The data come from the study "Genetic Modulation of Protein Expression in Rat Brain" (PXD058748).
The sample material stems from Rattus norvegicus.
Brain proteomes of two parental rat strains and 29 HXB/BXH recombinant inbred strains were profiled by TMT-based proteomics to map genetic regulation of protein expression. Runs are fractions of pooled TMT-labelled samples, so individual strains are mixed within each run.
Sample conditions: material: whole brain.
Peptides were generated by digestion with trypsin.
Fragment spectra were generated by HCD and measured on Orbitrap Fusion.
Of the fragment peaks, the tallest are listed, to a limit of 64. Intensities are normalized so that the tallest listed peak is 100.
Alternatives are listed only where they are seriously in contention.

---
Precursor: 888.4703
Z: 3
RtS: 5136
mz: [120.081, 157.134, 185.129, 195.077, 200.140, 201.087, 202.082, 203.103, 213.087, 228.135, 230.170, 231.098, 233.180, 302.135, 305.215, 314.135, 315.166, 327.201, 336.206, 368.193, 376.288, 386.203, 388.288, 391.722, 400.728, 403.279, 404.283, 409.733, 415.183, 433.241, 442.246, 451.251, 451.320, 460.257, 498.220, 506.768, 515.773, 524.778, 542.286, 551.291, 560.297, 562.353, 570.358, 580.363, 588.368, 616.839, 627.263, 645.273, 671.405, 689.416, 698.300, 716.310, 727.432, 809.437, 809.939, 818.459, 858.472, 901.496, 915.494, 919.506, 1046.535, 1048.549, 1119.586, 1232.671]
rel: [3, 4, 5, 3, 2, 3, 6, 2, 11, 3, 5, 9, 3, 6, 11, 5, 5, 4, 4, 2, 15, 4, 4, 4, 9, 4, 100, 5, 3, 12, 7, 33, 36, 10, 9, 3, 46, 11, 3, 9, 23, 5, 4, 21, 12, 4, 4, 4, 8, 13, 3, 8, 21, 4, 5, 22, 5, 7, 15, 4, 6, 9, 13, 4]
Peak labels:
451.320,y1
580.363,y2
727.432,y3
858.472,y4
915.494,y5
1046.535,y6
404.283,b1
588.368,b3
689.416,b4
818.459,b5
919.506,b6
1048.549,b7
1119.586,b8
1232.671,b9
562.353,y2-H2O
570.358,b3-H2O
671.405,b4-H2O
901.496,b6-H2O
376.288,a1
157.134,internal-AL-CO
185.129,internal-AL
200.140,internal-NL-CO
201.087,internal-EA
202.082,internal-SN
203.103,internal-TE-CO
213.087,internal-TE-H2O
228.135,internal-NL
231.098,internal-TE
302.135,internal-TEA
315.166,internal-SNL
386.203,internal-LASN
415.183,internal-PSTE
645.273,internal-PSTETE
120.081,imm(F)
305.215,tag ion
Rank 1: (+304.21)-VPSTETEALASNLMGMFEK(+304.21)
Probability correct: 0.99
Molecular formula: C104[13C]14H193N23[15N]4O37S2 | Theoretical neutral mass: 2662.3843 Da | Share of listed intensity explained: 62% | Bonds covered: 14 of 18 | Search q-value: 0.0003 | Species: Rattus norvegicus | Measured neutral mass: 2662.389 Da